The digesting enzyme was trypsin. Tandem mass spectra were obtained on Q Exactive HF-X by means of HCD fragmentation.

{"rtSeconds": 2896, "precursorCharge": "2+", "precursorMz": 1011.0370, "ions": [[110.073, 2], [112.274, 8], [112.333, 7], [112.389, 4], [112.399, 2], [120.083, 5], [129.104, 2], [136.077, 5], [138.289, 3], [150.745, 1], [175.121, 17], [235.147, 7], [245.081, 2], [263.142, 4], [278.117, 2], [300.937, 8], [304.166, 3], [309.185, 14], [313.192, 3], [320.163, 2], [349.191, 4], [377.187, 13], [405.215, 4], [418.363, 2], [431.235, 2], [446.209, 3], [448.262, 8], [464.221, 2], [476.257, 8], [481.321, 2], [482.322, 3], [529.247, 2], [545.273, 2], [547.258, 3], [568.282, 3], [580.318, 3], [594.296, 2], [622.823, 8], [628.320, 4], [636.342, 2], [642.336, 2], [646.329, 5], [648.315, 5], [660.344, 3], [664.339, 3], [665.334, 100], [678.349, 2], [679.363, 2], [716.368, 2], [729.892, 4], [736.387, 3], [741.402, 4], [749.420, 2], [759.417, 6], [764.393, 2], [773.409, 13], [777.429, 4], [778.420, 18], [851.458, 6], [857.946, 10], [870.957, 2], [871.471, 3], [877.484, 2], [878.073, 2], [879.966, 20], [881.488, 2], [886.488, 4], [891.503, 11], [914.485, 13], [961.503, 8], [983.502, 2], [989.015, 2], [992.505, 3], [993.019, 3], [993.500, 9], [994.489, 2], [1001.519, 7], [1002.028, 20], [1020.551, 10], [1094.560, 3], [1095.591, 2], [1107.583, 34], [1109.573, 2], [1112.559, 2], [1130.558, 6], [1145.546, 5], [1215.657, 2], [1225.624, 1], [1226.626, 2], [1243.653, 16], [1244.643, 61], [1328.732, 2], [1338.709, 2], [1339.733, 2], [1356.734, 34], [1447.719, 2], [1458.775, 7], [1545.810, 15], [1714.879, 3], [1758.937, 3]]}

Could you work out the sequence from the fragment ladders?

The 2+ precursor ion, m/z 1011.0370, has neutral mass 2020.059 Da.

The y series is read from the C-terminus and starts from water plus a proton (19.018):
y1 175.121: +156.103 = R
y2 304.166: +129.045 = E
y3 405.215: +101.049 = T
y4 568.282: +163.067 = Y
y5 665.334: +97.052 = P
y6 778.420: +113.086 = L/I
y7 891.503: +113.083 = L/I
y8 1020.551: +129.048 = E
y9 1107.583: +87.032 = S
y10 1244.643: +137.060 = H
y12 1458.775: +214.132 = a gap that may be L/I + T (this step gives no order)
y13 1545.810: +87.035 = S
y(n) 1758.937: +213.127 = a gap that may be G + R, or N + V (this step gives no order)
The last y ion falls 262.13 short of MH+, which corresponds to a gap that may be V + Y (this step gives no order)

b series read N-terminus first; origin at a proton (1.007):
b2 263.142: +262.135 = a gap that may be V + Y (this step gives no order)
b3 320.163: +57.021 = G
b4 377.187: +57.024 = G
b5 476.257: +99.070 = V
b7 664.339: +188.082 = a gap that may be S + T (this step gives no order)
b8 777.429: +113.090 = L/I
b9 914.485: +137.056 = H
b10 1001.519: +87.034 = S
b11 1130.558: +129.039 = E
b12 1243.653: +113.095 = L/I
b13 1356.734: +113.081 = L/I

Given the precursor mass, the b ion at 664.339 and the y ion at 1458.775 break bonds that are 101.04 apart: T

From these steps alone: [262.135 Da]GGVSTLHSELLPYTER. I and L are not distinguished.

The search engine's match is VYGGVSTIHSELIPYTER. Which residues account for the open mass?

Gap 262.135 -> VY (262.132)
Calculated mass 2020.027 Da; observed 2020.059 Da.

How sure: very strong
Assignments: [(665.334, "y5"), (1244.643, "y10"), (1356.734, "b13"), (1107.583, "y9"), (879.966, "y16++"), (1002.028, "prec-H2O++"), (778.420, "y6"), (175.121, "y1"), (1243.653, "b12"), (1545.810, "y13"), (773.409, "y13++"), (377.187, "b4"), (914.485, "b9"), (891.503, "y7"), (1020.551, "y8"), (961.503, "y17++"), (448.262, "a5"), (476.257, "b5"), (622.823, "y10++"), (1458.775, "y12"), (235.147, "a2"), (1001.519, "b10"), (1130.558, "b11"), (759.417, "b8-H2O"), (851.458, "y15++"), (646.329, "b7-H2O"), (136.077, "imm(Y)"), (349.191, "a4"), (405.215, "y3"), (777.429, "b8"), (729.892, "y12++"), (886.488, "a9"), (263.142, "b2"), (304.166, "y2"), (664.339, "b7"), (1758.937, "y16"), (568.282, "y4"), (110.073, "imm(H)"), (1226.626, "y10-H2O"), (1328.732, "a13"), (636.342, "a7"), (1112.559, "b11-H2O"), (870.957, "y16-H2O++"), (278.117, "YGG internal"), (320.163, "b3"), (679.363, "y11++"), (1215.657, "a12"), (983.502, "b10-H2O")]